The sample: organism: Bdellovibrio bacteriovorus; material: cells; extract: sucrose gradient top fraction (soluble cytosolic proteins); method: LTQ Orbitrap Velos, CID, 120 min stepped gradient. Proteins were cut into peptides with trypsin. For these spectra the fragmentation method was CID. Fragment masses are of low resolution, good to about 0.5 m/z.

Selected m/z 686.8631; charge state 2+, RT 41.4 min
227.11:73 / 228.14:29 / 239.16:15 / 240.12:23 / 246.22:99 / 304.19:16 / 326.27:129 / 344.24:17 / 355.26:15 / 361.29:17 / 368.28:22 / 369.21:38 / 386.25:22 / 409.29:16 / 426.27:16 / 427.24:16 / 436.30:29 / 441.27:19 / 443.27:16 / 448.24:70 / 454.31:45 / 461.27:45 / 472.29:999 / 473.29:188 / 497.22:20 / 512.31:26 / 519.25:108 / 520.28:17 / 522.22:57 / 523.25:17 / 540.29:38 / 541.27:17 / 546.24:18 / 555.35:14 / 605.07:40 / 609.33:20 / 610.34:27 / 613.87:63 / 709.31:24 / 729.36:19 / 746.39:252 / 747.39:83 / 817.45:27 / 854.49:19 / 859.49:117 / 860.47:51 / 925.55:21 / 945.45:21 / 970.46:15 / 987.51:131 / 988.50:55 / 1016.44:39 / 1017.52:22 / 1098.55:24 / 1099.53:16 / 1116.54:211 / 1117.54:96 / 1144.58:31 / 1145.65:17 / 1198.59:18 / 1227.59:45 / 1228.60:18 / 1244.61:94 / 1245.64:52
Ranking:
- KQEQINLASGER 99%
Chemical formula: C56H97N19O21
Monoisotopic mass: 1371.7106 Da
Precursor mass error: +0.7 ppm
Explained intensity: 42%
Bonds covered: 9 of 11
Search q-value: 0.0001
From protein: Putative membrane protein with protease subunit (Bd2675, Q6MJU3)
Protein positions: 198-209
Organism: Bdellovibrio bacteriovorus
Assigned peaks:
m/z 304.19: y2
m/z 448.24: y4
m/z 519.25: y5
m/z 746.39: y7
m/z 859.49: y8
m/z 987.51: y9
m/z 1116.54: y10
m/z 1244.61: y11
m/z 386.25: b3
m/z 854.49: b7
m/z 925.55: b8
m/z 1198.59: b11
m/z 1098.55: y10-H2O
m/z 1227.59: y11-NH3
m/z 239.16: b2-H2O
m/z 240.12: b2-NH3
m/z 368.28: b3-H2O
m/z 369.21: b3-NH3
m/z 497.22: b4-NH3
m/z 609.33: b5-H2O
m/z 610.34: b5-NH3
m/z 520.28: y5 13C
m/z 747.39: y7 13C
m/z 860.47: y8 13C
m/z 988.50: y9 13C
m/z 1117.54: y10 13C
m/z 1228.60: y11-NH3 13C
m/z 1245.64: y11 13C